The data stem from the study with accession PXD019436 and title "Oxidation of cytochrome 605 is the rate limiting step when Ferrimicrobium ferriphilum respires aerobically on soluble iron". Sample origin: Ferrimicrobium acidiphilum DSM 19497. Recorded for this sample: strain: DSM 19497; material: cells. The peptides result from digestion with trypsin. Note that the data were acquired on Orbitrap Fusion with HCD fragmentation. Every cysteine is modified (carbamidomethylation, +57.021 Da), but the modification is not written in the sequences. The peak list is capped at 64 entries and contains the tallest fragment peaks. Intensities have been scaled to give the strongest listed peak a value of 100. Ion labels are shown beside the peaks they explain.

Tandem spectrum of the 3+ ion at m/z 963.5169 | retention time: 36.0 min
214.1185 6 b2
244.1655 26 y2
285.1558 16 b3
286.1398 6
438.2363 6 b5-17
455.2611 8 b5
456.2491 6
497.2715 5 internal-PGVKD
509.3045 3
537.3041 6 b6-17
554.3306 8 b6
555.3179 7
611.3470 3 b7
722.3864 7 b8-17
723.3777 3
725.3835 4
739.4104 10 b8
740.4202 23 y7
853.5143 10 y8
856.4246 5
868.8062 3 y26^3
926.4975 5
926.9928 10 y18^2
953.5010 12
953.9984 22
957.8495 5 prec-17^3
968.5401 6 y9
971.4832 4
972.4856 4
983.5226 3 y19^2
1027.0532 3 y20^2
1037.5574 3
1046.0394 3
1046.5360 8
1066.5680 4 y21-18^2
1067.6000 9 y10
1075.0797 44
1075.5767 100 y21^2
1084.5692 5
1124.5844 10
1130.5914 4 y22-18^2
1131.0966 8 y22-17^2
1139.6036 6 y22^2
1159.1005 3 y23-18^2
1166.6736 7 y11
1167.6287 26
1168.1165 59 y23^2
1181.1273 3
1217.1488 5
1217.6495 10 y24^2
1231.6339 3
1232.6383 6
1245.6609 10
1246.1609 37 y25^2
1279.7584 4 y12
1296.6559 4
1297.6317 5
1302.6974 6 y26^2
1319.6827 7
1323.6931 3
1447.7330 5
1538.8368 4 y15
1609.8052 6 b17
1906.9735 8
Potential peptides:
1. VNALGVGQPSIGQ(+0.98)QGSDIVVDLPGVKDPK, probability 0.40
2. VNALGVGQPSIGQQ(+0.98)GSDIVVDLPGVKDPK, probability 0.40
3. VNALGVGQ(+0.98)PSIGQQGSDIVVDLPGVKDPK, probability 0.05
The site of the modification is ambiguous.
Source protein: Protein translocase subunit SecD (secD, A0A0D8FXC6)